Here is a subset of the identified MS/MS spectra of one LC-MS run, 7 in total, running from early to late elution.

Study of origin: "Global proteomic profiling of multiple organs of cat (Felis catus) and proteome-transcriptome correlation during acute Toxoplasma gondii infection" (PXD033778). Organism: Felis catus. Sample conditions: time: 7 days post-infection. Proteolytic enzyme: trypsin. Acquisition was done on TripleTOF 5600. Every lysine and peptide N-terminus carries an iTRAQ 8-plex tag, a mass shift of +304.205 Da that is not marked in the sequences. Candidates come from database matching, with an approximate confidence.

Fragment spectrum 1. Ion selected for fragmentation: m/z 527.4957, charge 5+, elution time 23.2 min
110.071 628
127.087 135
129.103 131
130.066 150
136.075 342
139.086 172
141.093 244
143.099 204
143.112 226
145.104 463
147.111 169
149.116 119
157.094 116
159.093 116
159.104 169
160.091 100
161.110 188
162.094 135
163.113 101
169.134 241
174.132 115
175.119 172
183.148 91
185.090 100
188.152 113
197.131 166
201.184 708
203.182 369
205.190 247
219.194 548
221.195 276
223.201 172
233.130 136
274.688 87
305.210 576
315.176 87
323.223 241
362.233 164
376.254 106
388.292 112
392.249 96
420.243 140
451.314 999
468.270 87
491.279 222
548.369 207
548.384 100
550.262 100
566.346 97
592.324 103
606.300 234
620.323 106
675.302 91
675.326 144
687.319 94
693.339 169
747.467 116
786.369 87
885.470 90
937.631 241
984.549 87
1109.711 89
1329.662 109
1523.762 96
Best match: GEDSVPDTVHHVVVPVNPK (0.90)
Molecular formula: C103[13C]14H189N31[15N]2O35
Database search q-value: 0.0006
Observed mass: 2632.442 Da
Annotation:
110.071 628 immonium H
127.087 135 ?
129.103 131 ?
130.066 150 ?
136.075 342 ?
139.086 172 ?
141.093 244 ?
143.099 204 ?
143.112 226 ?
145.104 463 ?
147.111 169 ?
149.116 119 ?
157.094 116 ?
159.093 116 ?
159.104 169 ?
160.091 100 ?
161.110 188 ?
162.094 135 ?
163.113 101 ?
169.134 241 ?
174.132 115 ?
175.119 172 ?
183.148 91 ?
185.090 100 ?
188.152 113 ?
197.131 166 ?
201.184 708 ?
203.182 369 ?
205.190 247 ?
219.194 548 ?
221.195 276 ?
223.201 172 ?
233.130 136 ?
274.688 87 y2++
305.210 576 intact tag
315.176 87 ?
323.223 241 ?
362.233 164 b1
376.254 106 ?
388.292 112 ?
392.249 96 ?
420.243 140 ?
451.314 999 y1
468.270 87 ?
491.279 222 b2
548.369 207 y2
548.384 100 ?
550.262 100 int PDTVH
566.346 97 ?
592.324 103 ?
606.300 234 b3
620.323 106 ?
675.302 91 ?
675.326 144 b4-H2O
687.319 94 int PDTVHH
693.339 169 b4
747.467 116 ?
786.369 87 ?
885.470 90 ?
937.631 241 ?
984.549 87 ?
1109.711 89 ?
1329.662 109 ?
1523.762 96 ?

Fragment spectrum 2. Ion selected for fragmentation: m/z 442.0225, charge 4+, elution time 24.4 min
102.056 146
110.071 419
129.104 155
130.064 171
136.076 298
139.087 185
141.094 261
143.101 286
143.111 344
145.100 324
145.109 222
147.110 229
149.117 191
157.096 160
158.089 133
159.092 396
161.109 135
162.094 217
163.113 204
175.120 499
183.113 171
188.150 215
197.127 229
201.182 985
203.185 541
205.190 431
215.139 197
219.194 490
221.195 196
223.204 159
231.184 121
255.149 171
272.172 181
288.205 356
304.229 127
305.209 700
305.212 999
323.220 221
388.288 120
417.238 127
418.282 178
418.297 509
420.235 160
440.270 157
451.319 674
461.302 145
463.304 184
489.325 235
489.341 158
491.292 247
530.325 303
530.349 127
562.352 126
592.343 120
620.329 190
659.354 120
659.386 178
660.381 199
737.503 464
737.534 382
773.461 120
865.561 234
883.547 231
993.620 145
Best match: KQQLEIELR (0.90)
Molecular formula: C64[13C]14H137N21[15N]2O22
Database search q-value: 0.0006
Observed mass: 1764.061 Da
Annotation:
102.056 146 ?
110.071 419 ?
129.104 155 ?
130.064 171 ?
136.076 298 ?
139.087 185 ?
141.094 261 ?
143.101 286 ?
143.111 344 ?
145.100 324 ?
145.109 222 ?
147.110 229 ?
149.117 191 ?
157.096 160 ?
158.089 133 y1-NH3
159.092 396 ?
161.109 135 ?
162.094 217 ?
163.113 204 ?
175.120 499 y1
183.113 171 ?
188.150 215 ?
197.127 229 ?
201.182 985 ?
203.185 541 ?
205.190 431 ?
215.139 197 ?
219.194 490 ?
221.195 196 ?
223.204 159 ?
231.184 121 ?
255.149 171 ?
272.172 181 ?
288.205 356 y2
304.229 127 ?
305.209 700 intact tag
305.212 999 ?
323.220 221 ?
388.288 120 ?
417.238 127 y3
418.282 178 ?
418.297 509 ?
420.235 160 ?
440.270 157 ?
451.319 674 ?
461.302 145 ?
463.304 184 ?
489.325 235 ?
489.341 158 ?
491.292 247 ?
530.325 303 y4
530.349 127 ?
562.352 126 ?
592.343 120 ?
620.329 190 ?
659.354 120 y5
659.386 178 ?
660.381 199 ?
737.503 464 b1
737.534 382 ?
773.461 120 ?
865.561 234 b2
883.547 231 ?
993.620 145 b3

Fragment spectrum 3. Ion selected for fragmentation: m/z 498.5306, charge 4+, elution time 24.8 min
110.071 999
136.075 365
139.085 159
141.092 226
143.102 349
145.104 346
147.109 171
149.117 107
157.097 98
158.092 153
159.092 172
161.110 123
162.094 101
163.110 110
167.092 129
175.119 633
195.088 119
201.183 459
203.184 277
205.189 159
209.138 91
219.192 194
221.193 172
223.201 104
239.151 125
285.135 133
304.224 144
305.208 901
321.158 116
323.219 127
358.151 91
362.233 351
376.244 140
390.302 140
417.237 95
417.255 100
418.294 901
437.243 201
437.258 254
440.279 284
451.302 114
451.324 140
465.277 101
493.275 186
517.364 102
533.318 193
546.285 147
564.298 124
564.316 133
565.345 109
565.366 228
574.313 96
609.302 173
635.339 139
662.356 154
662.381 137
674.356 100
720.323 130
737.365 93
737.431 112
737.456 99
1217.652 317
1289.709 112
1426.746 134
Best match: LFHVRPVTQGDVYR (0.99)
Molecular formula: C84[13C]7H143N26[15N]O23
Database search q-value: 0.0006
Observed mass: 1990.093 Da
Annotation:
110.071 999 immonium H
136.075 365 immonium Y
139.085 159 ?
141.092 226 ?
143.102 349 ?
145.104 346 ?
147.109 171 ?
149.117 107 ?
157.097 98 ?
158.092 153 y1-NH3
159.092 172 ?
161.110 123 ?
162.094 101 ?
163.110 110 ?
167.092 129 ?
175.119 633 y1
195.088 119 ?
201.183 459 ?
203.184 277 ?
205.189 159 ?
209.138 91 ?
219.192 194 ?
221.193 172 ?
223.201 104 ?
239.151 125 ?
285.135 133 ?
304.224 144 ?
305.208 901 ?
321.158 116 y2-NH3
323.219 127 ?
358.151 91 ?
362.233 351 ?
376.244 140 ?
390.302 140 a1
417.237 95 ?
417.255 100 ?
418.294 901 b1
437.243 201 ?
437.258 254 y3
440.279 284 ?
451.302 114 ?
451.324 140 ?
465.277 101 ?
493.275 186 ?
517.364 102 ?
533.318 193 ?
546.285 147 ?
564.298 124 ?
564.316 133 ?
565.345 109 ?
565.366 228 b2
574.313 96 ?
609.302 173 y5
635.339 139 ?
662.356 154 ?
662.381 137 ?
674.356 100 ?
720.323 130 y6-NH3
737.365 93 y6
737.431 112 ?
737.456 99 ?
1217.652 317 ?
1289.709 112 y11
1426.746 134 y12

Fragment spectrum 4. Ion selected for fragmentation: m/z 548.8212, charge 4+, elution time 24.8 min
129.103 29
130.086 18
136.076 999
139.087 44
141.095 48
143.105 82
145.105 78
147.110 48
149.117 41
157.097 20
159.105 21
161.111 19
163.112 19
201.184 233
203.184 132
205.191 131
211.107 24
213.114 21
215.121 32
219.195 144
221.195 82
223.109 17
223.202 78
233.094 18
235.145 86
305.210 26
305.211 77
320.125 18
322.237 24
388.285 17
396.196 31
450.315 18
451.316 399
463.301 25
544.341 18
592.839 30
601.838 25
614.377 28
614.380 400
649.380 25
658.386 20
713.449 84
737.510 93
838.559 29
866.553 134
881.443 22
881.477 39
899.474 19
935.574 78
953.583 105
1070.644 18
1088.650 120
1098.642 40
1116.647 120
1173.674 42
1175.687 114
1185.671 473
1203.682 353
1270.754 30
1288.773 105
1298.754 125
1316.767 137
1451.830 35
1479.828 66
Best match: KESYSIYVYK (0.99)
Molecular formula: C82[13C]21H162N21[15N]3O27
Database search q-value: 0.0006
Observed mass: 2191.256 Da
Annotation:
129.103 29 ?
130.086 18 ?
136.076 999 immonium Y
139.087 44 ?
141.095 48 ?
143.105 82 ?
145.105 78 ?
147.110 48 ?
149.117 41 ?
157.097 20 ?
159.105 21 ?
161.111 19 ?
163.112 19 ?
201.184 233 ?
203.184 132 ?
205.191 131 ?
211.107 24 ?
213.114 21 ?
215.121 32 ?
219.195 144 ?
221.195 82 ?
223.109 17 ?
223.202 78 ?
233.094 18 ?
235.145 86 ?
305.210 26 ?
305.211 77 intact tag
320.125 18 ?
322.237 24 ?
388.285 17 ?
396.196 31 ?
450.315 18 ?
451.316 399 y1
463.301 25 ?
544.341 18 ?
592.839 30 ?
601.838 25 ?
614.377 28 ?
614.380 400 y2
649.380 25 ?
658.386 20 ?
713.449 84 y3
737.510 93 b1
838.559 29 a2
866.553 134 b2
881.443 22 ?
881.477 39 ?
899.474 19 ?
935.574 78 b3-H2O
953.583 105 b3
1070.644 18 ?
1088.650 120 a4
1098.642 40 b4-H2O
1116.647 120 b4
1173.674 42 ?
1175.687 114 a5
1185.671 473 b5-H2O
1203.682 353 b5
1270.754 30 ?
1288.773 105 a6
1298.754 125 b6-H2O
1316.767 137 b6
1451.830 35 a7
1479.828 66 b7

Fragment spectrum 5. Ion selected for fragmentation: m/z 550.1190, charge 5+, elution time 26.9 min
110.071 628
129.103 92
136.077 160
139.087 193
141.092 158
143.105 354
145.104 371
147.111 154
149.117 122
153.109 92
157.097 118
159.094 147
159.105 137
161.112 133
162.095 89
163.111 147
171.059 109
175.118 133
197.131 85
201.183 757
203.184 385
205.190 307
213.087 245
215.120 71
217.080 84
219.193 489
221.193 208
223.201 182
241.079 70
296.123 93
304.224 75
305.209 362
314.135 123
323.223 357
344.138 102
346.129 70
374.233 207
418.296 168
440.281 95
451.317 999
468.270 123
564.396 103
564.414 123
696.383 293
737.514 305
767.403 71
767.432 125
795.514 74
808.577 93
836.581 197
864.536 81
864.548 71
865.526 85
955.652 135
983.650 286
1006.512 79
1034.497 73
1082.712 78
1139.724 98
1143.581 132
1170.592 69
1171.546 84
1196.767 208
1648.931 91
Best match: KVFVGGLSPDTSEEQIK (0.99)
Molecular formula: C102[13C]21H204N29[15N]3O37
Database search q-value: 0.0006
Observed mass: 2745.559 Da
Annotation:
110.071 628 ?
129.103 92 ?
136.077 160 ?
139.087 193 ?
141.092 158 ?
143.105 354 ?
145.104 371 ?
147.111 154 ?
149.117 122 ?
153.109 92 ?
157.097 118 ?
159.094 147 ?
159.105 137 ?
161.112 133 ?
162.095 89 ?
163.111 147 ?
171.059 109 ?
175.118 133 ?
197.131 85 ?
201.183 757 ?
203.184 385 ?
205.190 307 ?
213.087 245 ?
215.120 71 ?
217.080 84 ?
219.193 489 ?
221.193 208 ?
223.201 182 ?
241.079 70 ?
296.123 93 int PDT-H2O
304.224 75 ?
305.209 362 ?
314.135 123 int PDT
323.223 357 ?
344.138 102 ?
346.129 70 ?
374.233 207 ?
418.296 168 ?
440.281 95 ?
451.317 999 y1
468.270 123 ?
564.396 103 y2
564.414 123 ?
696.383 293 ?
737.514 305 b1
767.403 71 y11-NH3++
767.432 125 ?
795.514 74 ?
808.577 93 a2
836.581 197 b2
864.536 81 ?
864.548 71 ?
865.526 85 ?
955.652 135 a3
983.650 286 b3
1006.512 79 ?
1034.497 73 ?
1082.712 78 b4
1139.724 98 b5
1143.581 132 ?
1170.592 69 ?
1171.546 84 ?
1196.767 208 b6
1648.931 91 ?

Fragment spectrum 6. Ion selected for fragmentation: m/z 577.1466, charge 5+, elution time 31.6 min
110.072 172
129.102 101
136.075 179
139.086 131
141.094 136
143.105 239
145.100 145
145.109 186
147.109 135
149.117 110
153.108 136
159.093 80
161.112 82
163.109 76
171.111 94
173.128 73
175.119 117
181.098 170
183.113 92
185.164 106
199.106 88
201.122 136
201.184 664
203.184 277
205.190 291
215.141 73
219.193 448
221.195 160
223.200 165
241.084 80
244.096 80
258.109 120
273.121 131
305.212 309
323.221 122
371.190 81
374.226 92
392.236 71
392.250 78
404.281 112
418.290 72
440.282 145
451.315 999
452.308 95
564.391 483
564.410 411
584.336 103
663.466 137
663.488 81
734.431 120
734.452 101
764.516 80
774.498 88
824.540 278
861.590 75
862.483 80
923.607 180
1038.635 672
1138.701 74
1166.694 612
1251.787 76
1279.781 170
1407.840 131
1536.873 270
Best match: SKVDQIQEIVTGNPTVIK (0.99)
Molecular formula: C107[13C]21H221N32[15N]3O38
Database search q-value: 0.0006
Observed mass: 2880.697 Da
Annotation:
110.072 172 ?
129.102 101 ?
136.075 179 ?
139.086 131 ?
141.094 136 ?
143.105 239 ?
145.100 145 ?
145.109 186 ?
147.109 135 ?
149.117 110 ?
153.108 136 ?
159.093 80 ?
161.112 82 ?
163.109 76 ?
171.111 94 ?
173.128 73 ?
175.119 117 ?
181.098 170 ?
183.113 92 ?
185.164 106 ?
199.106 88 ?
201.122 136 ?
201.184 664 ?
203.184 277 ?
205.190 291 ?
215.141 73 ?
219.193 448 ?
221.195 160 ?
223.200 165 ?
241.084 80 ?
244.096 80 ?
258.109 120 ?
273.121 131 ?
305.212 309 intact tag
323.221 122 ?
371.190 81 int IQE
374.226 92 ?
392.236 71 ?
392.250 78 ?
404.281 112 ?
418.290 72 ?
440.282 145 ?
451.315 999 y1
452.308 95 ?
564.391 483 ?
564.410 411 ?
584.336 103 ?
663.466 137 y3
663.488 81 ?
734.431 120 ?
734.452 101 ?
764.516 80 y4
774.498 88 ?
824.540 278 b2
861.590 75 ?
862.483 80 ?
923.607 180 b3
1038.635 672 b4
1138.701 74 a5
1166.694 612 b5
1251.787 76 a6
1279.781 170 b6
1407.840 131 b7
1536.873 270 b8

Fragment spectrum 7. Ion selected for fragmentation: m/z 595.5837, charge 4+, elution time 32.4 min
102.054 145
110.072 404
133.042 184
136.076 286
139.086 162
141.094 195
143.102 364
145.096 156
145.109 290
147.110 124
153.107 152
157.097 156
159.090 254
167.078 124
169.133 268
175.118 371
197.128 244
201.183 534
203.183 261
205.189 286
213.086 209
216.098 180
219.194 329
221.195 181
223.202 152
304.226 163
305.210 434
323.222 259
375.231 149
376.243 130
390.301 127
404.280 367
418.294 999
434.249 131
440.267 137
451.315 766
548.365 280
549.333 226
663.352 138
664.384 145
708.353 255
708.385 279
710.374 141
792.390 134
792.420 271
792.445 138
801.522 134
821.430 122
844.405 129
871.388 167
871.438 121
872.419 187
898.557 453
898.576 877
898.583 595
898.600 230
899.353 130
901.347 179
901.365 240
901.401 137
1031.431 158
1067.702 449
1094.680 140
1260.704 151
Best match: LMNEFTNMPVPPKPR (0.99)
Molecular formula: C93[13C]14H175N27[15N]2O27S2
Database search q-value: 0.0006
Observed mass: 2378.306 Da
Annotation:
102.054 145 immonium E
110.072 404 ?
133.042 184 ?
136.076 286 ?
139.086 162 ?
141.094 195 ?
143.102 364 ?
145.096 156 ?
145.109 290 ?
147.110 124 ?
153.107 152 ?
157.097 156 ?
159.090 254 ?
167.078 124 ?
169.133 268 ?
175.118 371 y1
197.128 244 ?
201.183 534 ?
203.183 261 ?
205.189 286 ?
213.086 209 ?
216.098 180 ?
219.194 329 ?
221.195 181 ?
223.202 152 ?
304.226 163 ?
305.210 434 intact tag
323.222 259 ?
375.231 149 ?
376.243 130 ?
390.301 127 a1
404.280 367 ?
418.294 999 b1
434.249 131 ?
440.267 137 ?
451.315 766 ?
548.365 280 ?
549.333 226 b2
663.352 138 ?
664.384 145 ?
708.353 255 ?
708.385 279 ?
710.374 141 ?
792.390 134 ?
792.420 271 b4
792.445 138 ?
801.522 134 y4
821.430 122 ?
844.405 129 ?
871.388 167 ?
871.438 121 ?
872.419 187 ?
898.557 453 ?
898.576 877 y5
898.583 595 ?
898.600 230 ?
899.353 130 ?
901.347 179 ?
901.365 240 ?
901.401 137 ?
1031.431 158 ?
1067.702 449 ?
1094.680 140 y7
1260.704 151 ?